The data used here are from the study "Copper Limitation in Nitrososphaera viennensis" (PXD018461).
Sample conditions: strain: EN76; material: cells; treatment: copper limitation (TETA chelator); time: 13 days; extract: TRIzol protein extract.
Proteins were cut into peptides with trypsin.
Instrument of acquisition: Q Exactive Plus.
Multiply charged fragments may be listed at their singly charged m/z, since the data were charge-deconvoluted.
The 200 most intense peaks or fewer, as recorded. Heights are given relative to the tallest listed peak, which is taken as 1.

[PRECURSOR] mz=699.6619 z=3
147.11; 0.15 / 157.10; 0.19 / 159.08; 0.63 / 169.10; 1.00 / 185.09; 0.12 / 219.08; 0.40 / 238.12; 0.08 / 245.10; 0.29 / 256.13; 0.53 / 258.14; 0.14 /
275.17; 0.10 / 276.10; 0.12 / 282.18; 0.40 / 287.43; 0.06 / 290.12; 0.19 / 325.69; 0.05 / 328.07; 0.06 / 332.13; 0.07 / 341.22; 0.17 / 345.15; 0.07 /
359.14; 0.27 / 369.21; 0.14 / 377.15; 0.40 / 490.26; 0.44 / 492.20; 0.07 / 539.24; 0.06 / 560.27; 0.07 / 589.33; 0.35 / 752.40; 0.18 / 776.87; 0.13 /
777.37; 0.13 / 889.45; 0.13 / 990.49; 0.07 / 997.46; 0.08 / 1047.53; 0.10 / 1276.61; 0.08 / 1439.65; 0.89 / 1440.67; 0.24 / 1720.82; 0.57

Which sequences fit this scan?
TGMSPAIYDNGTHYVTNQK
Estimated confidence: 0.99

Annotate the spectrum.
147.11 = y_1 | 275.17 = y_2 | 490.26 = y_4 | 589.33 = y_5 | 752.40 = y_6 | 889.45 = y_7 | 990.49 = y_8 | 1047.53 = y_9 | 1276.61 = y_11 | 1439.65 = y_12 | 776.87 = y_13++ | 1720.82 = y_15 | 159.08 = b_2 | 290.12 = b_3 | 377.15 = b_4 | 258.14 = y_2-NH3 | 359.14 = b_4-H2O | 157.10 = int. SP-CO | 169.10 = int. PA | 185.09 = int. SP | 219.08 = int. MS | 238.12 = int. SPA-H2O | 256.13 = int. SPA | 276.10 = int. GMS | 282.18 = int. PAI | 369.21 = int. SPAI

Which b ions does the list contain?
b2, b3 and b4.

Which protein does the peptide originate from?
Carboxypeptidase regulatory-like domain-containing protein (NVIE_014210, A0A060HQ32), residues 72 to 90.

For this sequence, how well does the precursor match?
theoretical_mz=699.6617; error=+0.3 ppm.